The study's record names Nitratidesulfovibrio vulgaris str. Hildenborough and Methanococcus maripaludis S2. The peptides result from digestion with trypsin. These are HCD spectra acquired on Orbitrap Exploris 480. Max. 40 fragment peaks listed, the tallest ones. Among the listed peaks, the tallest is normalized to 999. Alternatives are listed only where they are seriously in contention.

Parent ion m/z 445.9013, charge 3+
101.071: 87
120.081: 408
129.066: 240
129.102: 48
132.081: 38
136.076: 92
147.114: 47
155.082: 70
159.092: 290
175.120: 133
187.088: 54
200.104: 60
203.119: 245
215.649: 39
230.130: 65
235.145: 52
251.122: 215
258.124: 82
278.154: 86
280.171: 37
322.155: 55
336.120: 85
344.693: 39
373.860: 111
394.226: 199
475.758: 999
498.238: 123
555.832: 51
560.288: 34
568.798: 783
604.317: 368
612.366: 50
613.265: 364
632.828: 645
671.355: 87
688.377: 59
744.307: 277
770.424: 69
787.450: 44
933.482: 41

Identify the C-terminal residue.
Arginine, symbol R.

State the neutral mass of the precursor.
It is 1334.682 Da, since (m/z − 1.00728) × 3 gives that value.

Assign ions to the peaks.
175.120 is y1; 215.649 is y3++; 280.171 is y4++; 688.377 is y5; 344.693 is y5++; 787.450 is y6; 394.226 is y6++; 475.758 is y7++; 568.798 is y8++; 604.317 is y9++; 632.828 is y10++; 129.066 is b2; 200.104 is b3; 671.355 is y5-NH3; 770.424 is y6-NH3; 933.482 is y7-NH3; 560.288 is y8-NH3++; 101.071 is a2; 230.130 is int(AW-CO); 258.124 is int(AW); 136.076 is Imm-Y; 159.092 is Imm-W

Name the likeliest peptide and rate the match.
AGAWYVEEVRR
Posterior probability: 99%

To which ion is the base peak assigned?
Identity of m/z 475.758: y7++ - the last 7 residues (YVEEVRR), charge 2+.

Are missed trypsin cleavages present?
Uncut after R10; total 1.